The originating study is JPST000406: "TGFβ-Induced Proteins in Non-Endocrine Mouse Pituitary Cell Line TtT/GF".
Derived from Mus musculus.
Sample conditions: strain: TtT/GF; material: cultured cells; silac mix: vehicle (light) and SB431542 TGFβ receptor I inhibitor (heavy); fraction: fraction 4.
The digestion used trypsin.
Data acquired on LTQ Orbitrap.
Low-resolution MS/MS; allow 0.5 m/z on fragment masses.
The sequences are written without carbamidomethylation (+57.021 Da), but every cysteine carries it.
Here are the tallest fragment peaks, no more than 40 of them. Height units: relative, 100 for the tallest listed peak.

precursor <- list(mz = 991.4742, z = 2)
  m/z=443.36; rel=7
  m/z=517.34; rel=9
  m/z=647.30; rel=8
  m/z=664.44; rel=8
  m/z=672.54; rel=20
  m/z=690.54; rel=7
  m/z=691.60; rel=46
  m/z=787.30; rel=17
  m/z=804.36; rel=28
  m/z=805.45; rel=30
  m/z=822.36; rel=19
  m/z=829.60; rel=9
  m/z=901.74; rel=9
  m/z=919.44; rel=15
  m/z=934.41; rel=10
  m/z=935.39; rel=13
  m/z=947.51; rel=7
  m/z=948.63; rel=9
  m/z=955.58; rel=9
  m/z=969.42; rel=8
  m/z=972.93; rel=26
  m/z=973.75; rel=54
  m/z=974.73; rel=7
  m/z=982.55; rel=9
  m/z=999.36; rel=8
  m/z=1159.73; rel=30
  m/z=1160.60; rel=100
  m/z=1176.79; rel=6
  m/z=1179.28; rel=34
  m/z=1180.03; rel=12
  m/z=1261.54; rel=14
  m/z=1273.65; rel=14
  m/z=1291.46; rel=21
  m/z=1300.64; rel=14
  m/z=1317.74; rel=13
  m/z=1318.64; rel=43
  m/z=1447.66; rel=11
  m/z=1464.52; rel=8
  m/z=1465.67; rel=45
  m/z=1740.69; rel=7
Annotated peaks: b5 at 517.34, b6-17 at 647.30, b6 at 664.44, y6 at 691.60, b8-18 at 804.36, y7 at 805.45, b8 at 822.36, b9 at 919.44, y8 at 934.41, precursor-18^2+ at 982.55, y10 at 1160.60, y11 at 1261.54, b12-18 at 1273.65, b12 at 1291.46, y12-18 at 1300.64, y12 at 1318.64, y13-18 at 1447.66, y13 at 1465.67, b16-18 at 1740.69
Sequence: MASNIFGTPEENPPSWAK[Label:13C(6)]
Match probability: 0.90
PTMs: a heavy SILAC label on K18 | Formula: C82[13C]6H130N22O28S | Error: -0.4 ppm | Explained intensity: 59% | Bond coverage: 8 of 17 | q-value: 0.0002 | Organism: Mus musculus | Precursor neutral mass: 1980.934 Da